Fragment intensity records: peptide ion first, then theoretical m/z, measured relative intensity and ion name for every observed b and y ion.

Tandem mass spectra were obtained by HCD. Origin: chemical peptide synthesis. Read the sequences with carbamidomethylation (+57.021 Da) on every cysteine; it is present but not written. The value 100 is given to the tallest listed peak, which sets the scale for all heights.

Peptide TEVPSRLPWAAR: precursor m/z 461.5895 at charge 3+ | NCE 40
```text
175.119|50.54 y1
231.098|68.41 b2
246.156|3.94 y2
252.140|2.41 y4(2+)
317.193|4.82 y3
435.259|3.75 y7(2+)
478.775|9.56 y8(2+)
503.272|5.29 y4
527.301|100.00 y9(2+)
576.835|40.53 y10(2+)
600.325|32.89 y5
641.357|8.56 y11(2+)
713.409|15.55 y6
880.489|3.33 b8
```

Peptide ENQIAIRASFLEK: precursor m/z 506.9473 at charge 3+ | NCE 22
```text
147.113|1.77 y1
244.093|1.71 b2
276.155|0.44 y2
372.151|1.38 b3
389.239|0.38 y3
425.743|9.88 y7(2+)
482.285|19.08 y8(2+)
485.235|0.37 b4
517.803|100.00 y9(2+)
536.308|1.10 y4
574.345|31.86 y10(2+)
623.340|0.73 y5
638.375|18.52 y11(2+)
686.865|0.57 b12(2+)
694.377|1.61 y6
695.396|4.06 y12(2+)
```

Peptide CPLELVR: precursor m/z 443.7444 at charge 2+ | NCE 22
```text
175.119|34.99 y1
258.091|18.63 b2
274.187|27.17 y2
315.203|12.82 y5(2+)
363.729|95.70 y6(2+)
371.175|36.52 b3
387.271|56.40 y3
500.217|14.65 b4
516.314|78.12 y4
613.301|7.98 b5
629.398|100.00 y5
712.370|5.73 b6
726.451|41.46 y6
```

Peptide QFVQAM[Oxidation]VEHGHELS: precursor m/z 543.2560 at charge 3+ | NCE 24
```text
106.050|2.95 y1
110.071|1.75 imm. H
219.134|13.05 y2
276.134|12.78 b2
340.162|3.18 y6(2+)
348.177|3.12 y3
375.203|12.54 b3
454.217|4.08 y8(2+)
485.235|1.91 y4
527.735|21.67 y9(2+)
542.257|3.60 y5
563.253|100.00 y10(2+)
627.283|90.72 y11(2+)
640.796|2.18 b11(2+)
676.817|68.02 y12(2+)
679.316|8.49 y6
705.317|12.21 b12(2+)
721.334|1.80 b6
750.351|10.02 y13(2+)
761.859|1.63 b13(2+)
808.358|3.97 y7
907.427|2.94 y8
1054.462|1.73 y9
1125.499|2.83 y10
```

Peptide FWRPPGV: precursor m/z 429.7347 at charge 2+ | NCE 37
```text
118.086|9.14 y1
272.160|26.95 y3
294.158|2.92 b4(2+)
334.155|3.05 b2
369.213|82.28 y4
490.256|16.64 b3
525.314|100.00 y5
587.309|3.45 b4
711.394|99.32 y6
741.383|7.33 b6
```

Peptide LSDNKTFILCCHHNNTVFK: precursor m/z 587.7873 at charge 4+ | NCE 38
```text
147.113|95.75 y1
197.128|21.36 y3(2+)
201.123|43.16 b2
294.181|100.00 y2
393.250|9.39 y3
494.297|11.50 y4
558.288|9.42 b5
608.340|15.53 y5
658.785|31.81 y10(2+)
659.336|16.48 b6
678.333|9.67 y16(3+)
715.327|42.97 y11(2+)
722.383|24.87 y6
771.869|16.98 y12(2+)
806.404|36.38 b7
845.403|37.01 y13(2+)
859.442|32.52 y7
895.927|23.58 y14(2+)
996.501|16.54 y8
1156.532|15.43 y9
1316.562|16.33 y10
```

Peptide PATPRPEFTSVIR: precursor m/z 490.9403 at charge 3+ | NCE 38
```text
169.097|35.35 b2
175.119|40.92 y1
270.145|9.76 b3
288.203|8.11 y2
387.271|3.36 y3
474.303|10.75 y4
474.761|5.85 y8(2+)
552.812|4.59 y9(2+)
601.338|45.36 y10(2+)
651.862|43.46 y11(2+)
687.380|100.00 y12(2+)
722.420|10.74 y6
851.462|4.07 y7
948.515|41.09 y8
```

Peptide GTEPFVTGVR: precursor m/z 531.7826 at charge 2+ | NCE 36
```text
159.076|7.71 b2
175.119|10.46 y1
274.187|1.08 y2
288.119|0.31 b3
331.209|11.64 y3
388.227|16.44 y7(2+)
432.257|45.02 y4
531.325|49.56 y5
678.393|44.48 y6
775.446|100.00 y7
904.489|8.44 y8
```

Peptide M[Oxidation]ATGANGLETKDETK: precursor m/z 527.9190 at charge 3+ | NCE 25
```text
147.113|7.43 y1
219.080|47.29 b2
248.160|20.30 y2
320.127|7.54 b3
361.190|5.44 y6(2+)
377.203|4.28 y3
492.230|4.86 y4
510.764|11.11 y9(2+)
567.786|12.72 y10(2+)
603.304|9.08 y11(2+)
631.815|46.36 y12(2+)
682.339|100.00 y13(2+)
717.857|21.31 y14(2+)
721.373|7.02 y6
850.415|8.99 y7
```

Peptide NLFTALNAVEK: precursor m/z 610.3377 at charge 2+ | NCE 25
```text
147.113|2.64 y1
228.134|55.42 b2
276.155|3.92 y2
372.716|0.21 y7(2+)
375.203|35.57 b3
423.240|0.86 y8(2+)
446.261|3.04 y4
476.250|5.63 b4
496.774|8.75 y9(2+)
547.287|2.31 b5
553.316|1.73 y10(2+)
560.304|9.47 y5
660.372|1.14 b6
673.388|17.72 y6
744.425|26.81 y7
774.414|0.16 b7
845.473|73.05 y8
944.520|0.55 b9
992.541|100.00 y9
1073.563|0.34 b10
1105.625|0.51 y10
```

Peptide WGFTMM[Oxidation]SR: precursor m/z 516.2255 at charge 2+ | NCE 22
```text
175.119|6.51 y1
244.108|80.62 b2
262.151|8.44 y2
391.176|39.01 b3
394.675|33.52 y6(2+)
409.186|19.49 y3
492.224|18.14 b4
540.227|50.15 y4
623.265|5.11 b5
641.275|100.00 y5
770.300|2.99 b6
788.343|84.81 y6
845.364|93.95 y7
```

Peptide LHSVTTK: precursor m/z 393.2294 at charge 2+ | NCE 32
```text
147.113|34.55 y1
248.160|31.30 y2
251.150|73.05 b2
320.177|6.95 b6(2+)
336.687|100.00 y6(2+)
338.182|10.34 b3
349.208|32.79 y3
437.251|2.08 b4
448.277|9.44 y4
535.309|69.68 y5
538.298|2.17 b5
639.346|0.91 b6
672.367|13.55 y6
```

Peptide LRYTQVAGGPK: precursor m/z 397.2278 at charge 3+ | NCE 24
```text
147.113|1.68 y1
215.126|9.31 y5(2+)
244.166|6.30 y2
264.661|4.89 y6(2+)
267.655|3.43 b4(2+)
270.192|4.59 b2
301.187|6.32 y3
331.685|21.06 b5(2+)
358.208|51.71 y4
381.219|6.52 b6(2+)
416.737|2.33 b7(2+)
429.246|100.00 y5
433.256|3.22 b3
528.314|47.78 y6
534.303|15.34 b4
538.796|3.59 y10(2+)
656.373|3.09 y7
662.362|50.54 b5
761.430|9.41 b6
```